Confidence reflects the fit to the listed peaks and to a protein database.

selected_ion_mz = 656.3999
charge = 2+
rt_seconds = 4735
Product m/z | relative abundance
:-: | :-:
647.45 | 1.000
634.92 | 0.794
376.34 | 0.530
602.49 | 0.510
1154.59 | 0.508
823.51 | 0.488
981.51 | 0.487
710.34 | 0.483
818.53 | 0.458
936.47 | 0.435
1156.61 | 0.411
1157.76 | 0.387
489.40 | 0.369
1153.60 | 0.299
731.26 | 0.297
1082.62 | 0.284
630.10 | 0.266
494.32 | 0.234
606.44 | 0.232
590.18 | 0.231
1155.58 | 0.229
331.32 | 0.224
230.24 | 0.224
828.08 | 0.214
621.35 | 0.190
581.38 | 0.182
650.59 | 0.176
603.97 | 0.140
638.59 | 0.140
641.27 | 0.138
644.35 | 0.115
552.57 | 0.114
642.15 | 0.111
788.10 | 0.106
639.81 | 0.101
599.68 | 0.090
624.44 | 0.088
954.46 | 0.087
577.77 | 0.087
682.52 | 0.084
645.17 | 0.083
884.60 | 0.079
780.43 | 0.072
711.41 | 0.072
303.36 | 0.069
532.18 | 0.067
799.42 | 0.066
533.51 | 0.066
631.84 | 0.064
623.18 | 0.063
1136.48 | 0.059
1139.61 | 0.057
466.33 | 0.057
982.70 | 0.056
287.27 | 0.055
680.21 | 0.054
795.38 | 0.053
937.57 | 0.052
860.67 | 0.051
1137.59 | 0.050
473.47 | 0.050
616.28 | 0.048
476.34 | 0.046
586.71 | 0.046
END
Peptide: (+229.16)-TYSELLK(+229.16) - 0.99
Mods: a TMT 6/10/11-plex tag on the N-terminus and a TMT 6/10/11-plex tag on K7
Elemental formula: C55[13C]8H104N10[15N]2O17
Precursor error: +0.1 ppm
Cleavages seen: 6 of 6
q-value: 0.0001
Taxon: Mus musculus
Neutral mass: 1310.785 Da
Ion assignments: 303.36 [a1], 331.32 [b1], 376.34 [y1], 466.33 [a2], 476.34 [b2-H2O], 489.40 [y2], 494.32 [b2], 581.38 [b3], 602.49 [y3], 647.45 [p-H2O^2], 710.34 [b4], 711.41 [b4 iso1], 818.53 [y5], 823.51 [b5], 936.47 [b6], 937.57 [b6 iso1], 981.51 [y6], 982.70 [y6 iso1]

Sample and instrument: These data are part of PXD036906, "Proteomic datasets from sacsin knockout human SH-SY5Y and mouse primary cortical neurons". The material is from Mus musculus. Enzymatic digestion was performed using trypsin. Fragmentation by CID. The fragment scans are low resolution (about ±0.5 m/z).